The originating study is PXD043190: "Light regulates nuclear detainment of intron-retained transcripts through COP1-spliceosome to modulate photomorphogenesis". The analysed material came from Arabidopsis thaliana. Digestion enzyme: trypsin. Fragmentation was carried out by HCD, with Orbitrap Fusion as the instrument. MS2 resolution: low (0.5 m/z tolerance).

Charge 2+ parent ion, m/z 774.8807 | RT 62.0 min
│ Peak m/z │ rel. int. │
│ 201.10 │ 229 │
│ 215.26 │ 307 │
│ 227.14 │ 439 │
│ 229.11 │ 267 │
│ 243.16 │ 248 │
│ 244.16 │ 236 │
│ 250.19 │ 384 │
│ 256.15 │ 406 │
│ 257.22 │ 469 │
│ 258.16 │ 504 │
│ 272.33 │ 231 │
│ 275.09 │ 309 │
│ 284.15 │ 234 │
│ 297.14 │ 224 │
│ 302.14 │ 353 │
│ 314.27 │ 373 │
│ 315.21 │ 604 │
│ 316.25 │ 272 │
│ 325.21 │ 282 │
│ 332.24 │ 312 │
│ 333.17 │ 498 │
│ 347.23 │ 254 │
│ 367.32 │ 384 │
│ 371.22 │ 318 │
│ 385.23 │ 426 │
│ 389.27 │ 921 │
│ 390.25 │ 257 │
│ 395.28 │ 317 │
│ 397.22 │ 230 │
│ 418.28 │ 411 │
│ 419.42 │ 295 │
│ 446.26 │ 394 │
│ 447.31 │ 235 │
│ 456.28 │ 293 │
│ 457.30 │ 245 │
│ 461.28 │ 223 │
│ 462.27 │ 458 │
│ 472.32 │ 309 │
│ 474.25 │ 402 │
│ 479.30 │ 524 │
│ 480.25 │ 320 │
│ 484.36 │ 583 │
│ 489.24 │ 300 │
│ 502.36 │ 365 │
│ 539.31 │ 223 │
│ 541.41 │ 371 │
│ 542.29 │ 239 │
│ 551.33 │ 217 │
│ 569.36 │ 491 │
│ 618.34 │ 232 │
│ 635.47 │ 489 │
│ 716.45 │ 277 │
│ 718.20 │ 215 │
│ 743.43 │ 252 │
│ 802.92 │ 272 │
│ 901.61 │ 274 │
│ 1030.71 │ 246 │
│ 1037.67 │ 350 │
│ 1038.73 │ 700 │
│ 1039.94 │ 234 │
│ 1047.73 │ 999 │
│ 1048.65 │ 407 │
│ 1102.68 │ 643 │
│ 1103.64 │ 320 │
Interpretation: SSVDLPESVGVFGQQ
Conf.: fairly high, 90%
Calculated mass: 1547.7468 Da | Mass error: +0.1 ppm | Protein: Probable plastid-lipid-associated protein 3, chloroplastic (PAP3, O82291) | Organism: Arabidopsis thaliana
Peak identities: y2 +QQ = 275.09 | y3 +G = 332.24 | y4 +F = 479.30 | y6 +GV = 635.47 | y10 = 1047.73 | b4 = 389.27 | b5 +L = 502.36 | y2-H2O = 257.22 | y3-H2O = 314.27 | y4-H2O = 461.28 | y6-NH3 = 618.34 | y7-H2O = 716.45 | b4-H2O = 371.22 | b5-H2O = 484.36 | b4 M+1 = 390.25 | y10 M+1 = 1048.65